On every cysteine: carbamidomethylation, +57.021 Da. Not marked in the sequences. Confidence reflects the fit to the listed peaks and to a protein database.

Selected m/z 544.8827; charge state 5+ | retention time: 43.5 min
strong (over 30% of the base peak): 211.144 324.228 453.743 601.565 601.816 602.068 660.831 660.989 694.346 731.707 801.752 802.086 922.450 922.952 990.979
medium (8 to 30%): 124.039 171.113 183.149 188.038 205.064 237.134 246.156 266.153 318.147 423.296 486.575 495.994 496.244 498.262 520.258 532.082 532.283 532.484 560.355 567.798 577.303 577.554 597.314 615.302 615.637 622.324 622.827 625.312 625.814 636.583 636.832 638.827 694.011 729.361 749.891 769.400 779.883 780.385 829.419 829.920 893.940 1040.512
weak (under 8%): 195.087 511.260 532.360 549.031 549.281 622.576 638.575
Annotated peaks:
246.16 y2 +AR
266.15 y4++ +RE
453.74 y7++ +IFD
511.26 y8++ +D
567.80 y9++ +I
625.31 y10++ +D
660.83 y11++ +A
729.36 y12++ +H
486.58 y12+++
779.88 y13++ +T
520.26 y13+++
829.42 y14++ +V
893.94 y15++ +E
922.45 y16++ +G
615.30 y16+++
990.98 y17++ +H
660.99 y17+++
1040.51 y18++ +V
694.01 y18+++
731.71 y19+++ +L
769.40 y20+++ +L
801.75 y21+++ +P
171.11 b2 +IG
318.15 b3 +M[Oxidation]
532.28 b10++
532.08 p-CH4SO^5
183.15 int(PL-CO)
195.09 int(HG)
205.06 int(GM[Oxidation])
211.14 int(PL)
237.13 int(VH)
324.23 int(PLL)
423.30 int(PLLV)
560.36 int(PLLVH)
615.64 y16+++ 13C
625.81 y10++ 13C
694.35 y18+++ 13C
780.39 y13++ 13C
802.09 y21+++ 13C
829.92 y14++ 13C
922.95 y16++ 13C
Top hit: IGM[Oxidation]PLLVHGEVTHADIDIFDREAR (0.99)
Formula: C119H190N34O37S
Matched intensity: 72%
Bond coverage: 18 of 23
From protein: Dihydroorotase (pyrC, Q8X8N8)
Protein positions: 133-156
Measured neutral mass: 2719.377 Da

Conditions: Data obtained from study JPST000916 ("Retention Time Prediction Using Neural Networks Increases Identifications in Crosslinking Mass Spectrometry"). Organism of origin: Escherichia coli. Experimental condition: material: Fanconi anaemia monoubiquitin ligase complex; extract: SCX fractionation; fraction: SCX 25 to 28. Proteolysis: trypsin. Measured on Q Exactive.